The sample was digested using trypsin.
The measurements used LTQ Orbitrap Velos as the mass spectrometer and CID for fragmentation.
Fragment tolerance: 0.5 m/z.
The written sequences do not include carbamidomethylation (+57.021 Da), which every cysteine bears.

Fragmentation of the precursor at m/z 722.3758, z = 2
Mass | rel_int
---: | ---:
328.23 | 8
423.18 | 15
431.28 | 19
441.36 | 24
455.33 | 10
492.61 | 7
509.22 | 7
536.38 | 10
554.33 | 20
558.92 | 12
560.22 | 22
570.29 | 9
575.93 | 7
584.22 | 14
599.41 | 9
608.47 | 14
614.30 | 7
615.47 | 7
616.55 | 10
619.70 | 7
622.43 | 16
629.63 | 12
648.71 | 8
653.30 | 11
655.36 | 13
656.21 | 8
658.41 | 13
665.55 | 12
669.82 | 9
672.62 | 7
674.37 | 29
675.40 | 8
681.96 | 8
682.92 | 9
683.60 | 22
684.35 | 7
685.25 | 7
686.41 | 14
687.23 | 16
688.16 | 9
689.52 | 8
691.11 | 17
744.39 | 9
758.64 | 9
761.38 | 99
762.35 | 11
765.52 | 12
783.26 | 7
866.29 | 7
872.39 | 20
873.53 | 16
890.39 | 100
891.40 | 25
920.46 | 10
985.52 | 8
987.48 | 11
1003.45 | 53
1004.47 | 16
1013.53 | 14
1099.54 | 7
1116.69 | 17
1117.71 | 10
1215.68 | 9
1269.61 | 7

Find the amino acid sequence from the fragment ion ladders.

A neutral mass of 1442.737 Da follows from the precursor at m/z 722.3758 with charge 2+.

Beginning at water plus a proton (19.018), read the y ions from the C-terminus:
y? 431.28: +412.26 = a gap, not read here
y? 560.22: +128.94 = E
y? 674.37: +114.15 = N
y? 761.38: +87.01 = S
y? 890.39: +129.01 = E
y? 1003.45: +113.06 = L/I
y? 1116.69: +113.24 = L/I
y? 1215.68: +98.99 = V
From the final y ion to the whole peptide (MH+): 228.06 = maybe D + L/I, or E + V, or M + P, or N + N; order not shown

With a proton (1.007) as the starting point, the b ladder from the N-terminus reads:
b? 328.23: +327.22 = a gap, not read here
b? 441.36: +113.13 = L/I
b? 554.33: +112.97 = L/I
b? 1013.53: +459.20 = a gap, not read here
b? 1269.61: +256.08 = a gap consistent with K/Q + K/Q
Gap from the last b ion to MH+ - H2O: 156.12 = R

Sequence with mass gaps: [gap 228.06]VLLESNE[gap 256.08]R. Any L could be I.

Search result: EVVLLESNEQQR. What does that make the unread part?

228.06 Da is EV, whose residues add up to 228.111.
256.08 Da is QQ, whose residues add up to 256.117.
Its calculated mass is 1442.737 Da, and the precursor gives 1442.737.

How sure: very high
Peak assignments: [(328.23, "b3"), (431.28, "y3"), (441.36, "b4"), (536.38, "b5-H2O"), (554.33, "b5"), (558.92, "y9++"), (560.22, "y4"), (608.47, "y10++"), (674.37, "y5"), (675.40, "y5 iso1"), (744.39, "y6-NH3"), (761.38, "y6"), (762.35, "y6 iso1"), (872.39, "y7-H2O"), (890.39, "y7"), (891.40, "y7 iso1"), (985.52, "y8-H2O or a9"), (1003.45, "y8"), (1004.47, "y8 iso1"), (1013.53, "b9"), (1099.54, "y9-NH3"), (1116.69, "y9"), (1117.71, "y9 iso1"), (1215.68, "y10"), (1269.61, "b11")]